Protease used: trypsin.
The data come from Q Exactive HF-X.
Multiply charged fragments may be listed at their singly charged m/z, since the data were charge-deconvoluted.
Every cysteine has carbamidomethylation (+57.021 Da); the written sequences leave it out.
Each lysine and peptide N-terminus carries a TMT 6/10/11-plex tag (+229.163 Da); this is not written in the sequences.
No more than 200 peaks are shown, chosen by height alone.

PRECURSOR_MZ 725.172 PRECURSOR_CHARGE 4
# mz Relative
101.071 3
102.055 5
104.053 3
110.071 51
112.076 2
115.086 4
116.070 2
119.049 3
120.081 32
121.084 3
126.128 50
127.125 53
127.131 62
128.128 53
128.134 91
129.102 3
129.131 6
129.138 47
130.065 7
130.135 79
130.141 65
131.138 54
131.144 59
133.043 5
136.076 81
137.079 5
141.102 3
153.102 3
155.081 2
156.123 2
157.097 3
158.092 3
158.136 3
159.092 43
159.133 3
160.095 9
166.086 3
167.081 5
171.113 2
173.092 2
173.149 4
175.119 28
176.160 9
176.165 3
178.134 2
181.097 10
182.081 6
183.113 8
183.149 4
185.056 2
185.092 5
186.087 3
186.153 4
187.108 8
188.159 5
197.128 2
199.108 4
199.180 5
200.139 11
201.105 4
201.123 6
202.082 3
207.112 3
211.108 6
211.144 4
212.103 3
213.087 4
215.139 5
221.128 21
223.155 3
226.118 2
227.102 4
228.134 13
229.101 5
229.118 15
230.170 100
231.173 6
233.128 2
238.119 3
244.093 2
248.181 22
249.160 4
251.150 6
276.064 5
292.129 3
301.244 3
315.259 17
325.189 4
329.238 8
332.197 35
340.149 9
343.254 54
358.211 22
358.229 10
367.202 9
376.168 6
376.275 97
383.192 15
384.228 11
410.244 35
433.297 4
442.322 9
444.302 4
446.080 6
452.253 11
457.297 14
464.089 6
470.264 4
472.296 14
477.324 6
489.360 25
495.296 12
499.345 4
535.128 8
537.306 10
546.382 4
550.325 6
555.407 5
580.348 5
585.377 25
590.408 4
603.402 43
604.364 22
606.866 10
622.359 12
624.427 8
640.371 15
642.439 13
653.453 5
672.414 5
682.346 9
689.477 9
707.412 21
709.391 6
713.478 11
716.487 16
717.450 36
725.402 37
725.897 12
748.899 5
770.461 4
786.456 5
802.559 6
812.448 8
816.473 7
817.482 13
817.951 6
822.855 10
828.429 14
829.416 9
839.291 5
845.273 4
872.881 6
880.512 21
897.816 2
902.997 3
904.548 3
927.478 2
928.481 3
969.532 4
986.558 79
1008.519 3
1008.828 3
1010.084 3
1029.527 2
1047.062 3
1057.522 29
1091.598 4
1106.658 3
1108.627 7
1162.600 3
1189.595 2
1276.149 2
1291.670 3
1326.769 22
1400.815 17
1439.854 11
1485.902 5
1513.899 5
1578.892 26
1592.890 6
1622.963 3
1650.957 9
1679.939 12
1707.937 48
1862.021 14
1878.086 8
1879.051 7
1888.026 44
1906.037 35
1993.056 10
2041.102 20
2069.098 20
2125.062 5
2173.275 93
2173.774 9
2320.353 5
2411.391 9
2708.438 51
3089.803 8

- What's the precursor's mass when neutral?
  Computed: 2896.659 Da. Method: (m/z − 1.00728) × 4.

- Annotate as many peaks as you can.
  intact tag = 230.170; y1 = 376.275; reporter = 128.134; immonium Y = 136.076; reporter = 130.135; reporter = 130.141; reporter = 127.131; reporter = 131.144; reporter = 131.138; reporter = 127.125; reporter = 128.128; reporter = 126.128; b10 = 1707.937; reporter = 129.138; b12-H2O = 1888.026; y3 = 603.402; b4 = 717.450; b12 = 1906.037; immonium F = 120.081; b9 = 1578.892; y2 = 489.360; b3 = 604.364; b5 = 880.512; b13 = 2069.098; a13 = 2041.102; y4 = 716.487; PEKDE internal = 828.429; b2 = 457.297; a10 = 1679.939; b1 = 358.229; reporter = 129.131; intact tag 13C = 231.173; y10-NH3 2+ = 709.391; immonium E = 102.055; immonium Y 13C = 137.079; b14 2+ = 1091.598; b11 2+ = 902.997; immonium Q = 101.071; immonium F 13C = 121.084

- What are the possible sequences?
  QVFLYPEKDEPTYILNIK
Estimated probability: 99%

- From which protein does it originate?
  Apolipoprotein B-100 (APOB, P04114), residues 140 to 157.

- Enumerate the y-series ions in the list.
  y1, y2, y3 and y4.